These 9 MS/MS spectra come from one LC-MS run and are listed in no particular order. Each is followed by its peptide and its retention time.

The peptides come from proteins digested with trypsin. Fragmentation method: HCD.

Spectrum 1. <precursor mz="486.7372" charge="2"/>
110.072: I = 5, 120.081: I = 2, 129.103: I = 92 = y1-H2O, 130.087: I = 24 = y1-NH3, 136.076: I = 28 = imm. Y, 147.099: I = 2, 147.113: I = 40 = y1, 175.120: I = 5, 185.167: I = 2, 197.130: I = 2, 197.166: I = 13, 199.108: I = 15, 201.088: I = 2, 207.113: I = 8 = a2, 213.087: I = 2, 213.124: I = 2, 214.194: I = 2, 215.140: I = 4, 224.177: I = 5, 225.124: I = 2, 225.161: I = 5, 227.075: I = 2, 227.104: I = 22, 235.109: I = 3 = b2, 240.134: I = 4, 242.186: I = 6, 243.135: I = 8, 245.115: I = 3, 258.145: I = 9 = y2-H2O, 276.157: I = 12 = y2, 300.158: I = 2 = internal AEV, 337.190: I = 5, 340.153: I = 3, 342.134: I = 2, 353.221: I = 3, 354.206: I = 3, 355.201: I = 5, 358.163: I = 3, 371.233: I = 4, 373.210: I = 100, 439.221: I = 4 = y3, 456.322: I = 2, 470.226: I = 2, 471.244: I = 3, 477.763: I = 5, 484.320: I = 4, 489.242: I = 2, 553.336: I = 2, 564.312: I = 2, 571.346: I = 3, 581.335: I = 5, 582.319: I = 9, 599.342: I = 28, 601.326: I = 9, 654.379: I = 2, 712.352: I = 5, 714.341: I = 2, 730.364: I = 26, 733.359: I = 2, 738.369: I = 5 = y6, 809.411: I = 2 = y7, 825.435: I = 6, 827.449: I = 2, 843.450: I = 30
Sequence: YAAEVYEK
Certainty: very strong
Next best: none
RT: 17.0 min

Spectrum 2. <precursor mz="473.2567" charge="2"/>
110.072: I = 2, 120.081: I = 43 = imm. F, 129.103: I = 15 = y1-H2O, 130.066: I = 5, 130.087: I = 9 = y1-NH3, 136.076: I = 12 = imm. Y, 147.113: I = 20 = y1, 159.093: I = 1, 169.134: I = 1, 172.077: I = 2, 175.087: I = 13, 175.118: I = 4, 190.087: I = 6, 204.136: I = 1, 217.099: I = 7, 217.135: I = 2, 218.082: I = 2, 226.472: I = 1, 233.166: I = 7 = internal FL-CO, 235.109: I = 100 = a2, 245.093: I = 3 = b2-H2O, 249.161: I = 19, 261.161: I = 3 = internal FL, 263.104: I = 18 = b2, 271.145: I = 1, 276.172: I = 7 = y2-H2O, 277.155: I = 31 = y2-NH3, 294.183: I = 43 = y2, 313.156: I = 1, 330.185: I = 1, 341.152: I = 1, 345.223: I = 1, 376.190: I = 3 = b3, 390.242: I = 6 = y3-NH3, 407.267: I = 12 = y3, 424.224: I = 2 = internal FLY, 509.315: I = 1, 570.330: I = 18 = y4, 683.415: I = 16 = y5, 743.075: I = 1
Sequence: DFLYIFK
Certainty: very strong
Next best: none
RT: 68.2 min

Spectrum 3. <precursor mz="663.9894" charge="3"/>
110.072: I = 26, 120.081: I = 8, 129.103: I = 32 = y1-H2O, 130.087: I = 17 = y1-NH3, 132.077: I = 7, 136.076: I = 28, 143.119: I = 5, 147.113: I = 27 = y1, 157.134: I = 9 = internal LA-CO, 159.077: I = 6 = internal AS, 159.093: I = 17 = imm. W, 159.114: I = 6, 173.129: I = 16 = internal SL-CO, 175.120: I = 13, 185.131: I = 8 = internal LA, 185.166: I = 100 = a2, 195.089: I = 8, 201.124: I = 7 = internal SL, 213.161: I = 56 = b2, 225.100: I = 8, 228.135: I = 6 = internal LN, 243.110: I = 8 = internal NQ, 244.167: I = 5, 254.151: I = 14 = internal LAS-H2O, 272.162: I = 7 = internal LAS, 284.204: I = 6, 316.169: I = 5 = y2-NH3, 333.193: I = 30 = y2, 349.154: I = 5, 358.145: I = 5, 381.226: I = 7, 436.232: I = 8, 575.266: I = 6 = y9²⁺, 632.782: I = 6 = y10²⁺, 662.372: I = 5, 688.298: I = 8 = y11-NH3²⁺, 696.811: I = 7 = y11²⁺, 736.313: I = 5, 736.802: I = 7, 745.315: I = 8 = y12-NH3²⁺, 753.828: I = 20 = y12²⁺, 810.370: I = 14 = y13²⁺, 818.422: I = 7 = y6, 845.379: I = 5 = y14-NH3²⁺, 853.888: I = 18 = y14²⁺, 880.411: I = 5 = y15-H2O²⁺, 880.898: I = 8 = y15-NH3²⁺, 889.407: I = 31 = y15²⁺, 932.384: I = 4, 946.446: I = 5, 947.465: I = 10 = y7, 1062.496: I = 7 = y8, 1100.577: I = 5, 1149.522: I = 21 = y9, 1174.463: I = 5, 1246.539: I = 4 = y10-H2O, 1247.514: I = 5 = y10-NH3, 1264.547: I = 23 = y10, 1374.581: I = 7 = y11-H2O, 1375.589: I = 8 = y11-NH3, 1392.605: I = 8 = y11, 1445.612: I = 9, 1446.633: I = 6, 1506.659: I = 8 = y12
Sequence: VLASLNQDSDEERAEWK
Certainty: very strong
Next best: none
RT: 32.6 min

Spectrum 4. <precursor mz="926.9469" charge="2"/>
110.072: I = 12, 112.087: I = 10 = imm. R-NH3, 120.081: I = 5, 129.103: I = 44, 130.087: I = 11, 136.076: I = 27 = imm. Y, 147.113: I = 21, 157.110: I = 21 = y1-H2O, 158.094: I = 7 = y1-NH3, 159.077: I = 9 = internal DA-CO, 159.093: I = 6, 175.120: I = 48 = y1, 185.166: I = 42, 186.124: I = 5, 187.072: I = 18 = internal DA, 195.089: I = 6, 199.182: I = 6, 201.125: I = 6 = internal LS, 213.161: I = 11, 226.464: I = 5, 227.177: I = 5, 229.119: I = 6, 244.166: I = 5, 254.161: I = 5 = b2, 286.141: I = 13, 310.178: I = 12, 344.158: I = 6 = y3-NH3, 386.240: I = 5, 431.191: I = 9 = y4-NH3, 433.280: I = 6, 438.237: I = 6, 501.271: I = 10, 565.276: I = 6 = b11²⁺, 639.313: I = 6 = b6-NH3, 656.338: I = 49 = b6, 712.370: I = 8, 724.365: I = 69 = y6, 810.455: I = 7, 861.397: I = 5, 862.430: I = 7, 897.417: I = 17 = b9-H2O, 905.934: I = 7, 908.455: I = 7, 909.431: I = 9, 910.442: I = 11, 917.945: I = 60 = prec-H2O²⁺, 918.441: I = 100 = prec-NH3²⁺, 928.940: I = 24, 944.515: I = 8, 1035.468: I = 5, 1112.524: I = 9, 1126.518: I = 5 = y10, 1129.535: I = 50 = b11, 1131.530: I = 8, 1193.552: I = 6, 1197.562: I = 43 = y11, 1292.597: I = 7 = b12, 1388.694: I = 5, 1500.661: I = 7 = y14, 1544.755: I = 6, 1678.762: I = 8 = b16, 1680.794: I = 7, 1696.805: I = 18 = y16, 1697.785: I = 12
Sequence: RPVSTDAGMVDYLSGER
Certainty: very strong
Next best: none
RT: 37.2 min

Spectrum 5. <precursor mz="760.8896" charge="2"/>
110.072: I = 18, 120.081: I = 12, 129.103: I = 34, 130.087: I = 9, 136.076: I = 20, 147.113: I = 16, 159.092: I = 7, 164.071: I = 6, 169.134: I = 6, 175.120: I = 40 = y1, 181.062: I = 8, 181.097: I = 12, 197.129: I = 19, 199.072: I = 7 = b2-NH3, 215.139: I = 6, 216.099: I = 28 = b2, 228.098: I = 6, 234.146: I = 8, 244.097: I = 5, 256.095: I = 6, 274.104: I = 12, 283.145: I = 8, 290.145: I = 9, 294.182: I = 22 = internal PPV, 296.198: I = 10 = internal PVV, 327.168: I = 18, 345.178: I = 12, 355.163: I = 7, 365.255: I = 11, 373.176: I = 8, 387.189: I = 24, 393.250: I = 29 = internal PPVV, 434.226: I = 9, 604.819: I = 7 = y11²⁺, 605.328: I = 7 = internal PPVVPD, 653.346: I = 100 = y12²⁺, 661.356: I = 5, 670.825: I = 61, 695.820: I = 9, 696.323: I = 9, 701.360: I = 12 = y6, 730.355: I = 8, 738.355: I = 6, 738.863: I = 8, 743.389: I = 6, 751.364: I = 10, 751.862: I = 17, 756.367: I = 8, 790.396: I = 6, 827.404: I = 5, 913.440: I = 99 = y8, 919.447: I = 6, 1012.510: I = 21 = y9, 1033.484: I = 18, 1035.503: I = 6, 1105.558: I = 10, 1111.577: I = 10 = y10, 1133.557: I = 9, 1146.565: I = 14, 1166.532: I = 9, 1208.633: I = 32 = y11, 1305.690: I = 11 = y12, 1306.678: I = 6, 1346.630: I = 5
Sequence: TNPPVVPDESVNPR
Certainty: very strong
Next best: none
RT: 31.5 min

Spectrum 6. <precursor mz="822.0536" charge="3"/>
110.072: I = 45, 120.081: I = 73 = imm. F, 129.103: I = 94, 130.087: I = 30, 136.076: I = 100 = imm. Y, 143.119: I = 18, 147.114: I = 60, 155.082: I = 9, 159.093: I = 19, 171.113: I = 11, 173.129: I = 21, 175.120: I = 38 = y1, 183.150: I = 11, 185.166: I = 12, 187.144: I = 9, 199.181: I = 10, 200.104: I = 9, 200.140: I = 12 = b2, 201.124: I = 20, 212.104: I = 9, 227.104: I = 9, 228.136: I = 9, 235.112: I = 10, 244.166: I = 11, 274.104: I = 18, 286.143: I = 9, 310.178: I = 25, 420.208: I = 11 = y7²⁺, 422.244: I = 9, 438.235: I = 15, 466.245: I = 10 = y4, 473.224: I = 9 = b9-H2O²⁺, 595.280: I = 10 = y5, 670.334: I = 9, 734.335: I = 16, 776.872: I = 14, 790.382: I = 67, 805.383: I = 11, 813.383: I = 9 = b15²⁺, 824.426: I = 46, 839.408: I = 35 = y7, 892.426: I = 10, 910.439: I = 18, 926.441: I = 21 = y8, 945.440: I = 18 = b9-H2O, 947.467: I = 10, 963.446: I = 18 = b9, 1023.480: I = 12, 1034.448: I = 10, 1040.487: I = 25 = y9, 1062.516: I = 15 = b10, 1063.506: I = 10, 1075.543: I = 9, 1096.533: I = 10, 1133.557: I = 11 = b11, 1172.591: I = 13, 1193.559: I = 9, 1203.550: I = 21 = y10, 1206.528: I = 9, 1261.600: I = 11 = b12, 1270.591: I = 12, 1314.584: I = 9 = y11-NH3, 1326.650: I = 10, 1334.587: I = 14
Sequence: KADPASEYTVAQYNSPFEFSGR
Certainty: very strong
Next best: none
RT: 49.2 min

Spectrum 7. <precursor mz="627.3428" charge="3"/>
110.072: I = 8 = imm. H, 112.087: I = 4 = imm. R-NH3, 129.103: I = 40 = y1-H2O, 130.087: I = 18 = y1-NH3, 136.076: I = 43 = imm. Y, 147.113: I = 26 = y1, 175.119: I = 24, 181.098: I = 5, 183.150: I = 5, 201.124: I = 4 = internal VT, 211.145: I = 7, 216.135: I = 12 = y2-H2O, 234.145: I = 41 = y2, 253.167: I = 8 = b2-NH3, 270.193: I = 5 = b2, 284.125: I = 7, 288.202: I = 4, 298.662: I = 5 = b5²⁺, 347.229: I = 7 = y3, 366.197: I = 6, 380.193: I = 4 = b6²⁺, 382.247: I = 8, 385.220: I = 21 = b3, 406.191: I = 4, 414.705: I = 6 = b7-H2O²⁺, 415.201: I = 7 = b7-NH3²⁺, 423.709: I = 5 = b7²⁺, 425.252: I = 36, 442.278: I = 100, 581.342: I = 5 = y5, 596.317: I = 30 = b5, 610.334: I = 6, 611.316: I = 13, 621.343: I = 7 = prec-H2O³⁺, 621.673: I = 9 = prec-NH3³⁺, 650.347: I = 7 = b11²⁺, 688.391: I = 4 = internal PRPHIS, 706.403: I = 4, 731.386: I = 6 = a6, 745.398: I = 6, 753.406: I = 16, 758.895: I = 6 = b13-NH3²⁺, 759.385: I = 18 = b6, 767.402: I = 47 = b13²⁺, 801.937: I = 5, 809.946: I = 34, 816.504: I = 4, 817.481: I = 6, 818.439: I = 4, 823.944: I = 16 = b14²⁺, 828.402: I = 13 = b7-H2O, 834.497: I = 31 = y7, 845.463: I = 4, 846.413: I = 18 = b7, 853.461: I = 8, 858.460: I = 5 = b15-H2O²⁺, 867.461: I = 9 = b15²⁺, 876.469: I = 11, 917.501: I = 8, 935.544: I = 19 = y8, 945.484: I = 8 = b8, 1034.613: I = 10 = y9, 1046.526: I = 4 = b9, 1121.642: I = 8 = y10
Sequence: IRDPNYSVTPRPHISK
Certainty: very strong
Next best: none
RT: 17.4 min

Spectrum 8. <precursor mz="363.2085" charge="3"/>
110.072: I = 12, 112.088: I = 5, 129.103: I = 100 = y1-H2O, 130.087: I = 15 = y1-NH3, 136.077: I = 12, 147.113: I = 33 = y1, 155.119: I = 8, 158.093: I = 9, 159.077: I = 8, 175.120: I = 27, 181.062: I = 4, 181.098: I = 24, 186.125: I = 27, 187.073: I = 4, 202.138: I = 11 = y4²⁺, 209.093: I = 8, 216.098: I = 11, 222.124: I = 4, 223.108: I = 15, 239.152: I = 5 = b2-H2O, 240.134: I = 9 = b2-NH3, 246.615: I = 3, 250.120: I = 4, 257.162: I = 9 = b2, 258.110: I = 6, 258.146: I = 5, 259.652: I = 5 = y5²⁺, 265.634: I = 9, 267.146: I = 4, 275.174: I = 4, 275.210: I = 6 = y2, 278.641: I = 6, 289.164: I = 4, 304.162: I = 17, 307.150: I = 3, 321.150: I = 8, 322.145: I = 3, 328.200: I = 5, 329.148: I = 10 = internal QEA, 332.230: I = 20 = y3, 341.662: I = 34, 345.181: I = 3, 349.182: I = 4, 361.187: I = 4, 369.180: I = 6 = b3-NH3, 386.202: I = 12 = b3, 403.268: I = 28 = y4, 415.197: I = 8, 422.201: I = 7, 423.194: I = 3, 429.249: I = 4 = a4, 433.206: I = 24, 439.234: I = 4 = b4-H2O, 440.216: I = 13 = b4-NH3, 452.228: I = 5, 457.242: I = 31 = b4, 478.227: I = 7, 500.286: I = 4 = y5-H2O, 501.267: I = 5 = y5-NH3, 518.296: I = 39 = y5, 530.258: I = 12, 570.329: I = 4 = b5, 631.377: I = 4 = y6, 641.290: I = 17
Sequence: KQEAIDAGKK
Certainty: very strong
Next best: none
RT: 8.2 min

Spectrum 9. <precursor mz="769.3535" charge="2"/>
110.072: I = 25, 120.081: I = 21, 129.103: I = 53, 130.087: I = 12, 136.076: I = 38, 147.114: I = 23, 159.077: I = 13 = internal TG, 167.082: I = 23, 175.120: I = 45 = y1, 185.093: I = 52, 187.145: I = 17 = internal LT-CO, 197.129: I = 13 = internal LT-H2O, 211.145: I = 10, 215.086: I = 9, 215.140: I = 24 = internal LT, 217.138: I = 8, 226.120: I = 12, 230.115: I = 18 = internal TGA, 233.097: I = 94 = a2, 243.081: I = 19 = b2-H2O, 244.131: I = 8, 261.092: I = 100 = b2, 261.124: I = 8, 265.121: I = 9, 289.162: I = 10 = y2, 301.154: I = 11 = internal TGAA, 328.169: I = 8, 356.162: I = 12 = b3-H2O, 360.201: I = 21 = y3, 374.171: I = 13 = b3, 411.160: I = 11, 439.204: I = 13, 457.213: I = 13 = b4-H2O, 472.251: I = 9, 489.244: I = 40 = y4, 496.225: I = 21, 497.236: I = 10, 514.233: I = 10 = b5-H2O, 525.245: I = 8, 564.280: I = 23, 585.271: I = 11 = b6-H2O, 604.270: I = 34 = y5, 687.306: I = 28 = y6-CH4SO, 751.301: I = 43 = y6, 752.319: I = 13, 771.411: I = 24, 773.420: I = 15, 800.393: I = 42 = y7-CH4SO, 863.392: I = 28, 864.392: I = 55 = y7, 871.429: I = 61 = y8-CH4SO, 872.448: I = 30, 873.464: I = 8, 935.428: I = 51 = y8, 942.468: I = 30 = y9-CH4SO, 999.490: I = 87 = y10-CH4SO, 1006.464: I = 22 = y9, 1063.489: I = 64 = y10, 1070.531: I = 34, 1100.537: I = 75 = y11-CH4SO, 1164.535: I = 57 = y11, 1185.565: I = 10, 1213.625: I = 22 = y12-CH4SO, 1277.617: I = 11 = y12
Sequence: EMLTGAALM(ox)DEANR
Certainty: very strong
Next best: none
RT: 37.2 min